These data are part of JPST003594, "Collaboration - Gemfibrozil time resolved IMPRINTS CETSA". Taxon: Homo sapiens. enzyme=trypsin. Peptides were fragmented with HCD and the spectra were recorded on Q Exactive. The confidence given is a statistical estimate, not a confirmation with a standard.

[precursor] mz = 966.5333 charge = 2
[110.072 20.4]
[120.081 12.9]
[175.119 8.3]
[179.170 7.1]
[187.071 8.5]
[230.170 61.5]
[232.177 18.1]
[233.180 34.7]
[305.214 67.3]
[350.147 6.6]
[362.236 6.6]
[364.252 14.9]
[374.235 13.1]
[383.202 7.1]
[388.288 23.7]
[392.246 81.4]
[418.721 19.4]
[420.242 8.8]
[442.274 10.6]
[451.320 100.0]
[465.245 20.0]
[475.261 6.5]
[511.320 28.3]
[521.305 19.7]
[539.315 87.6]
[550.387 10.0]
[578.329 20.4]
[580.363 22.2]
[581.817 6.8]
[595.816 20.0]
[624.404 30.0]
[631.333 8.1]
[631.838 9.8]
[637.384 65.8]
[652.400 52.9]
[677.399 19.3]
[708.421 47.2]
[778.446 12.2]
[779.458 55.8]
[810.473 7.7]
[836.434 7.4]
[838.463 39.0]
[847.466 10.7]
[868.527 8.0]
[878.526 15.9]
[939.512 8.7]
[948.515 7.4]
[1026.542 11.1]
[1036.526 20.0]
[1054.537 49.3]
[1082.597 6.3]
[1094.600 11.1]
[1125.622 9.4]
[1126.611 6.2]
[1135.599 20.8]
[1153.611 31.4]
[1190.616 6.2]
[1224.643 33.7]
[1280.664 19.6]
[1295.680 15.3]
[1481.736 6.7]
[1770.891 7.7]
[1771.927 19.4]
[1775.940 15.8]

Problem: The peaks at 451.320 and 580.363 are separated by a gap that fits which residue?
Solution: The step is 129.043; glutamate (E) has residue mass 129.043 and matches it.

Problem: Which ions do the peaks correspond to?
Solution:
120.08,F immonium
187.07,internal GE
305.21,tag ion
364.25,a1
392.25,b1
451.32,y1
511.32,a2
521.31,b2-H2O
539.32,b2
580.36,y2
624.40,a3
637.38,y3
652.40,b3
708.42,y4
779.46,y5
810.47,a5
838.46,b5
878.53,y6
1026.54,a7
1036.53,b7-H2O
1054.54,b7
1094.60,y8
1135.60,b8-H2O
1153.61,b8
1224.64,b9
1280.66,y10
1295.68,b10
1481.74,b12

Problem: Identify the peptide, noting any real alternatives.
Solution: (+304.21)-SFIGEESVAAGEK(+304.21), 0.99

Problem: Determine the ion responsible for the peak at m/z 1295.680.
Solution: m/z 1295.680: b10, the first 10 residues (SFIGEESVAA), charge 1+.

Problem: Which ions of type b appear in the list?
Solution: b1, b2, b3, b5, b7, b8, b9, b10 and b12.

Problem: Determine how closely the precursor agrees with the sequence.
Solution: m/z calculated: 966.5321. Resulting error: +1.2 ppm.